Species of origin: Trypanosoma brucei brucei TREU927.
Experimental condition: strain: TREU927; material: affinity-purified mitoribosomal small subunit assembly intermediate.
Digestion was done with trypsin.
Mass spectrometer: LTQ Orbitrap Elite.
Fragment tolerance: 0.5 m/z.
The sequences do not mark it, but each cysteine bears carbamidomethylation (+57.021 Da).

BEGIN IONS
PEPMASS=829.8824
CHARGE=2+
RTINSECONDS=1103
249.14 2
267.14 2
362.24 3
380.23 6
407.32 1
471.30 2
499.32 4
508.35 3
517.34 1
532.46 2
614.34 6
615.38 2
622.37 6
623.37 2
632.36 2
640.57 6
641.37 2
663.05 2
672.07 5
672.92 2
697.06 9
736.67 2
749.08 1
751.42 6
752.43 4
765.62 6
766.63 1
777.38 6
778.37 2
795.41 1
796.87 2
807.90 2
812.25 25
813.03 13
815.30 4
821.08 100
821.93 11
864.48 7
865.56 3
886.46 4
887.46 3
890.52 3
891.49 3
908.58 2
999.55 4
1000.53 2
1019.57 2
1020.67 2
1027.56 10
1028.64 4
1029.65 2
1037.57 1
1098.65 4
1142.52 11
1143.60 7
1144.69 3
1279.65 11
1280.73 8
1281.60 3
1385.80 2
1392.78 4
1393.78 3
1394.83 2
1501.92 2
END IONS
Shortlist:
* EHLHDYIENTTMR - 0.99
PTMs: none
Error: -1.0 ppm
Source protein: NADH dehydrogenase [ubiquinone] 1 alpha subcomplex assembly factor 3 (Tb11.01.1500, Q383V4)
Position in protein: 476-488
Taxon: Trypanosoma brucei
Precursor neutral mass: 1657.750 Da
Order not fixed by the main ion series: T11-R13
Ion assignments: 249.14 [b2-18]; 267.14 [b2]; 362.24 [b3-18]; 380.23 [b3]; 407.32 [y3]; 499.32 [b4-18]; 508.35 [y4]; 517.34 [b4]; 614.34 [b5-18]; 615.38 [b5-18 isotope]; 622.37 [y5]; 623.37 [y5 isotope]; 632.36 [b5]; 640.57 [y10^2+]; 697.06 [y11^2+]; 751.42 [y6]; 752.43 [y6 isotope]; 765.62 [y12^2+]; 777.38 [b6-18]; 778.37 [b6-18 isotope]; 795.41 [b6]; 821.08 [precursor-18^2+]; 864.48 [y7]; 865.56 [y7 isotope]; 890.52 [b7-18]; 908.58 [b7]; 1019.57 [b8-18]; 1020.67 [b8-18 isotope]; 1027.56 [y8]; 1028.64 [y8 isotope]; 1037.57 [b8]; 1142.52 [y9]; 1143.60 [y9 isotope]; 1279.65 [y10]; 1280.73 [y10 isotope]; 1392.78 [y11]; 1393.78 [y11 isotope]